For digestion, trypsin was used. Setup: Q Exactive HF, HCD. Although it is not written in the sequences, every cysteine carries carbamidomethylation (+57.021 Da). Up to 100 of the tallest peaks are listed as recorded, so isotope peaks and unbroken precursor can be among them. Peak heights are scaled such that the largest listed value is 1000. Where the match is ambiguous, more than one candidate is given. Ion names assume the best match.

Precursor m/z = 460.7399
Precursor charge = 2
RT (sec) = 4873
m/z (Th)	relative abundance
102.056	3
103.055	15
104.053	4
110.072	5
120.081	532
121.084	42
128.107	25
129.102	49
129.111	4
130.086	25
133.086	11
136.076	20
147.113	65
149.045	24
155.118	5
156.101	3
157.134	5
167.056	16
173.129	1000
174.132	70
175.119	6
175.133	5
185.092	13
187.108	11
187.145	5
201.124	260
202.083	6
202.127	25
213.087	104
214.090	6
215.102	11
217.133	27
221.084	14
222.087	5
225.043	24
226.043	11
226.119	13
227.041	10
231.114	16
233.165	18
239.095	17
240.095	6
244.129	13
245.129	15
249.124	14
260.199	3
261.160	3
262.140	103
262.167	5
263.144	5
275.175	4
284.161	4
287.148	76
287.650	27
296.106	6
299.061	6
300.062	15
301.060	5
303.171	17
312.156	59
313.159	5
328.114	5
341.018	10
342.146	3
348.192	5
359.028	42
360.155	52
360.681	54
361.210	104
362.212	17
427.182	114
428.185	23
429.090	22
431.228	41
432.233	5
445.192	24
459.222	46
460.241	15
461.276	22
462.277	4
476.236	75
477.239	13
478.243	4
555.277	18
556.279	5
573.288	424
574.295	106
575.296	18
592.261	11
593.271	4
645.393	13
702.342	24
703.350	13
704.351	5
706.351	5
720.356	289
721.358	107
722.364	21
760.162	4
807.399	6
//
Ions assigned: y1 at 147.113 | y2 at 262.140 | y3 at 361.210 | y4 at 476.236 | y5 at 573.288 | y5 2+ at 287.148 | y6 at 720.356 | y6 2+ at 360.681 | b2 at 201.124 | b3 at 348.192 | y1-H2O at 129.102 | y1-NH3 at 130.086 | y2-H2O at 244.129 | y5-H2O at 555.277 | y6-H2O at 702.342 | a2 at 173.129 | int PD-CO at 185.092 | int DV-CO at 187.108 | int PD at 213.087 | int DV at 215.102 | int FP-CO at 217.133 | int LF-CO at 233.165 | int FP at 245.129 | int LF at 261.160 | int PDV at 312.156 | int FPD at 360.155 | int PDVD at 427.182 | int FPDV at 459.222 | imm(F) at 120.081 | imm(F) isotope at 121.084 | a2 isotope at 174.132 | b2 isotope at 202.127 | int PD isotope at 214.090 | y2 isotope at 263.144 | y5 2+ isotope at 287.650 | int PDV isotope at 313.159 | y3 isotope at 362.212 | int PDVD isotope at 428.185 | y4 isotope at 477.239 | y4 2nd isotope at 478.243 | y5-H2O isotope at 556.279 | y5 isotope at 574.295 | y5 2nd isotope at 575.296 | y6-H2O isotope at 703.350 | y6-H2O 2nd isotope at 704.351 | y6 isotope at 721.358 | y6 2nd isotope at 722.364
Best candidate: SLFPDVDK
Probability: 99%
PTMs: none
Formula: C42H65N9O14
Error: +0.2 ppm
Cleavages seen: 6 of 7